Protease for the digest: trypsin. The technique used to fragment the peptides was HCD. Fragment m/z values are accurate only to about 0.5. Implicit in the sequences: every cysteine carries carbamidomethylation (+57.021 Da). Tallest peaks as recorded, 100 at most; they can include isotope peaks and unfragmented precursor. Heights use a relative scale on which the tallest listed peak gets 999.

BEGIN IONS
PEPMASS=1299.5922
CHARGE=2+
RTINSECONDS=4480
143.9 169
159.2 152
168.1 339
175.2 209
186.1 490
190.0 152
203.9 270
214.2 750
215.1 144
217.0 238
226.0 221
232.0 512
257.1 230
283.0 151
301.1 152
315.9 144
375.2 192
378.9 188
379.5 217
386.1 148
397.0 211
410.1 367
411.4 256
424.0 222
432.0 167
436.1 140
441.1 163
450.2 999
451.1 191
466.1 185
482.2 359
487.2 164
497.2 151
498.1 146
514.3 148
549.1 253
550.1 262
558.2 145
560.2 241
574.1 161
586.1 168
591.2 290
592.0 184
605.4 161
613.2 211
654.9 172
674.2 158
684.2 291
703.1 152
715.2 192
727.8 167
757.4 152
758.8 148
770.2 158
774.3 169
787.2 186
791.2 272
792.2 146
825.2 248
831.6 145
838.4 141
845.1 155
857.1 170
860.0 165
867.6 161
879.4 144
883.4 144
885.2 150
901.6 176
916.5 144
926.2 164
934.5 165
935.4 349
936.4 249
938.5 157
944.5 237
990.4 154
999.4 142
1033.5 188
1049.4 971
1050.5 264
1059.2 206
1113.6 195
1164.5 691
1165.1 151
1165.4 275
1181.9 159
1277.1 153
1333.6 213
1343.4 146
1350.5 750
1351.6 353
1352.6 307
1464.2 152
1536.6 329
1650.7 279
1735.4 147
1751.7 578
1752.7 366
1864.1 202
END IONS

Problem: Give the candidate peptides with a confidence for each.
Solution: {"NVVDGQSFTNWWDNGSNQVAFGR": 0.99}

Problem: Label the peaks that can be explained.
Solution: 186.1: a(2), 214.2: b(2), 232.0: y(2), 410.1: b(4)-H2O, 450.2: y(4), 451.1: y(4) M+1, 549.1: y(5), 613.2: b(6), 774.3: y(7)-NH3, 791.2: y(7), 792.2: y(7) M+1, 935.4: y(9), 936.4: y(9) M+1, 1049.4: y(10), 1050.5: y(10) M+1, 1164.5: y(11), 1350.5: y(12), 1351.6: y(12) M+1, 1536.6: y(13), 1650.7: y(14), 1751.7: y(15), 1752.7: y(15) M+1